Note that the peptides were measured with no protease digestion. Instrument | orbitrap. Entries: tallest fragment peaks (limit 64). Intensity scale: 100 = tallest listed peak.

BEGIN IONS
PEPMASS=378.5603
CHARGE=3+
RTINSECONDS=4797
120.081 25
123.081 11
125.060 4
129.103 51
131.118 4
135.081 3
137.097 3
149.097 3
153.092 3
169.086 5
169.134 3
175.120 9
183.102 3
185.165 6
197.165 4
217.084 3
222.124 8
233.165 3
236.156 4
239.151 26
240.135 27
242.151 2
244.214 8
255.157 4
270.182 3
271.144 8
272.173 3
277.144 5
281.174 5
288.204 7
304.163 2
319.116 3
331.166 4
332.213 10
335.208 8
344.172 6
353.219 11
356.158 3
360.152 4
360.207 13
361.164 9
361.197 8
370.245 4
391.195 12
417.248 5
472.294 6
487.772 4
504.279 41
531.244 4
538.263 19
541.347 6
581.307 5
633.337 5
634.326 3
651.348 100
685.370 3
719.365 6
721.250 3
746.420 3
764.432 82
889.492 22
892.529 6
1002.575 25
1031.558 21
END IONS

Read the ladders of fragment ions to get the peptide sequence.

The precursor m/z of 378.5603 at charge 3+ translates to a neutral mass of 1132.659 Da.

The y ions, taken from the C-terminus, build up from water plus a proton (19.018):
y2 288.204: +269.186 = a gap (could be L/I + R, in either order)
y3 417.248: +129.044 = E
y4 504.279: +87.031 = S
y5 651.348: +147.069 = F
y6 764.432: +113.084 = L/I
y7 892.529: +128.097 = K
From: last y ion; to: whole peptide (MH+); difference: 241.14 = a gap (could be L/I + Q, in either order)

b series, N-terminal end first, starting from the mass of a proton (1.007):
b2 242.151: +241.144 = a gap (could be L/I + Q, in either order)
b3 370.245: +128.094 = K
b? 1002.575: +632.330 = a gap (residues unknown)
(MH+ - H2O) less the final b ion: 113.08 = L/I

Across the two ladders, b 1002.575 to the complement of y 288.204: 156.11 = R

Putting the steps together: <241.144>KLFSERL. This is not a full sequence. Any L could be I.

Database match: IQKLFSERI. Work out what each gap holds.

IQ weighs 241.143, for the gap of 241.144.
Total: 1132.660 Da calculated, 1132.659 Da from the precursor.

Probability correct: 99%
Fragment annotation:
  120.081 Imm-F
  217.084 int. SE
  233.165 b4-H2O++
  242.151 b2+
  288.204 y2+
  353.219 b3-NH3+
  370.245 b3+
  417.248 y3+
  504.279 y4+
  633.337 y5-H2O+
  634.326 y5-NH3+
  651.348 y5+
  746.420 y6-H2O+
  764.432 y6+
  892.529 y7+
  1002.575 b8+